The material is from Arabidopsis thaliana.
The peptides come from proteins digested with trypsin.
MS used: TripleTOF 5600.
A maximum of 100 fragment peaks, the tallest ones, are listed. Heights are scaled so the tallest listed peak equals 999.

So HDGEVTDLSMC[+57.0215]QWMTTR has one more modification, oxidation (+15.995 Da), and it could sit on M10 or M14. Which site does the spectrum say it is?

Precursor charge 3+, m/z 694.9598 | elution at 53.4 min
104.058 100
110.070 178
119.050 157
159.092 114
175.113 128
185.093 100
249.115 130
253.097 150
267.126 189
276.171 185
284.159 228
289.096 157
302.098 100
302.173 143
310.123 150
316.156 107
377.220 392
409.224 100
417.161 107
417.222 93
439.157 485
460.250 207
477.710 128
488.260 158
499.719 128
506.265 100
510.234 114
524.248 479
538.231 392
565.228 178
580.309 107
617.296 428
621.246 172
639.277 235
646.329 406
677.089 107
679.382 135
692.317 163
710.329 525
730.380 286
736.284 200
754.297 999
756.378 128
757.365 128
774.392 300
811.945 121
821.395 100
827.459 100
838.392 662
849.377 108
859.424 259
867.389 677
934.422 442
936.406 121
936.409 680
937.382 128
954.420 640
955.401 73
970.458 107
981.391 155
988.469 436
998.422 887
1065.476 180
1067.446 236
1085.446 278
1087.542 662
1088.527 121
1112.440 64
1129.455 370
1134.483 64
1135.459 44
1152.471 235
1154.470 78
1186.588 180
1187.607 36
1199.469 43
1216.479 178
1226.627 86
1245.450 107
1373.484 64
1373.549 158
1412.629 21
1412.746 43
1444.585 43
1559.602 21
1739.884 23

For y5 at 710.329, y6 at 838.392 and y7 at 998.422, M14 gives a match and placement on M10 gives none. So it is M14: HDGEVTDLSMC[+57.0215]QWM[+15.9949]TTR.

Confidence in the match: 0.99
Peaks accounted for: {"b7": 754.297, "y7": 998.422, "b8": 867.389, "y6": 838.392, "b9": 954.420, "y5": 710.329, "b4": 439.157, "y4": 524.248, "y7-CH4SO": 934.422, "y5-CH4SO": 646.329, "y3": 377.220, "b5": 538.231, "y8": 1129.455, "y6-CH4SO": 774.392, "b10": 1085.446, "b10-H2O": 1067.446, "b6": 639.277, "y4-CH4SO": 460.250, "b7-H2O": 736.284, "y2": 276.171, "y8++": 565.228, "immonium H": 110.070, "y9": 1216.479, "y5-H2O": 692.317, "b12": 1373.549, "int. C[+57.0215]Q": 289.096, "y7-NH3": 981.391, "b2": 253.097, "b9++": 477.710, "y7++": 499.719, "b9-H2O": 936.406, "immonium W": 159.092, "a5": 510.234, "b8-H2O": 849.377, "int. DGE": 302.098, "y8-NH3": 1112.440, "y9-NH3": 1199.469, "y11": 1444.585, "b13": 1559.602}